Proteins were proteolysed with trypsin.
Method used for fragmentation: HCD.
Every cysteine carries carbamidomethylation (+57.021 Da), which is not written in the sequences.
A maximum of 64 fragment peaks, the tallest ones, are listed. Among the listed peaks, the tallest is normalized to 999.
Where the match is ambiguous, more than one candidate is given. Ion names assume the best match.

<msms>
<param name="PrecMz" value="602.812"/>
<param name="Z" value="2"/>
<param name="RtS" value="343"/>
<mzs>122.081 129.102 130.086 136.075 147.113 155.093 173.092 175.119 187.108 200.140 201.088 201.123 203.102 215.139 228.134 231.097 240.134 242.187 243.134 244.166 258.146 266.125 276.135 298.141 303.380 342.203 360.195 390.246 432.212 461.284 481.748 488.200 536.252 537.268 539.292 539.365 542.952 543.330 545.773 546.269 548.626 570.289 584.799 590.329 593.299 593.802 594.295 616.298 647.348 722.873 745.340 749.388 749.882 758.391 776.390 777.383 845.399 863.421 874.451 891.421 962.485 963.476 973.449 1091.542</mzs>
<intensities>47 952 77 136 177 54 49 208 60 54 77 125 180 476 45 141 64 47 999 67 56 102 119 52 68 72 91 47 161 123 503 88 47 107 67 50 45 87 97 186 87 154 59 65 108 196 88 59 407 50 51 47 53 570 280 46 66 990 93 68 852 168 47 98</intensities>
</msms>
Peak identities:
173.092,internal-EA-CO
175.119,y1
187.108,internal-VS
201.088,internal-EA
215.139,a2
243.134,b2
342.203,b3
390.246,y3
432.212,y8++
461.284,y4
481.748,y9++
537.268,y10-H2O++
546.269,y10++
590.329,y5
593.802,p-H2O++
594.295,p-NH3++
647.348,y6
776.390,y7
863.421,y8
962.485,y9
1091.542,y10
Possible identities:
* LEVSEGEASKR (confidence 99%)
PTMs: none; Calculated mass: 1203.6095 Da; Matched intensity: 55%; Backbone bonds with an ion: 9 of 10; Protein's organism: Stylophora pistillata; Observed mass: 1203.609 Da